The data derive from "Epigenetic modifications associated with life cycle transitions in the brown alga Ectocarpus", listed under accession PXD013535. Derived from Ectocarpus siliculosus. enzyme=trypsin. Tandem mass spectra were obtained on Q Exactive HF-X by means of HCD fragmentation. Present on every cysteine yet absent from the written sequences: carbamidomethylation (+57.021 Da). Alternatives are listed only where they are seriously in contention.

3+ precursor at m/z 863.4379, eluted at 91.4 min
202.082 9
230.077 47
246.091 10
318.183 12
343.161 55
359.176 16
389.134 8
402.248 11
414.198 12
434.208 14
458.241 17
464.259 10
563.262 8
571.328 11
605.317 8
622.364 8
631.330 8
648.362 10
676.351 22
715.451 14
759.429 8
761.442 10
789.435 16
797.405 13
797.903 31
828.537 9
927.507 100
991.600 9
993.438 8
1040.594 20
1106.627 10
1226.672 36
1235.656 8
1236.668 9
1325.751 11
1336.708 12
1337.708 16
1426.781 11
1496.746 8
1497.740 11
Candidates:
1. NDLATAVM[+15.9949]GSWTVWIPAHTINFK, probability 90%
Formula: C119H178N30O33S; Calculated mass: 2587.2893 Da; Error: +1.0 ppm; Explained intensity: 50%; Order not fixed by the main ion series: N1-D2, T5-W11, P16-A17, T19-K23
Fragment ions:
202.082 9 a(2)
230.077 47 b(2)
246.091 10 ?
318.183 12 ?
343.161 55 b(3)
359.176 16 ?
389.134 8 ?
402.248 11 ?
414.198 12 b(4)
434.208 14 ?
458.241 17 ?
464.259 10 y(8)++
563.262 8 ?
571.328 11 ?
605.317 8 y(5)-NH3
622.364 8 y(5)
631.330 8 ?
648.362 10 ?
676.351 22 ?
715.451 14 ?
759.429 8 y(6)
761.442 10 ?
789.435 16 ?
797.405 13 ?
797.903 31 ?
828.537 9 ?
927.507 100 y(8)
991.600 9 ?
993.438 8 ?
1040.594 20 y(9)
1106.627 10 ?
1226.672 36 y(10)
1235.656 8 ?
1236.668 9 ?
1325.751 11 y(11)
1336.708 12 ?
1337.708 16 ?
1426.781 11 y(12)
1496.746 8 ?
1497.740 11 ?
Probably mixed in: MPCTEDYLSLILNR (2+, m/z 862.92): b(3) 389.134; y(3) 402.248; y(6) 715.451; y(7) 828.537; y(8) 991.600; y(9) 1106.627; y(11) 1336.708; y(12) 1496.746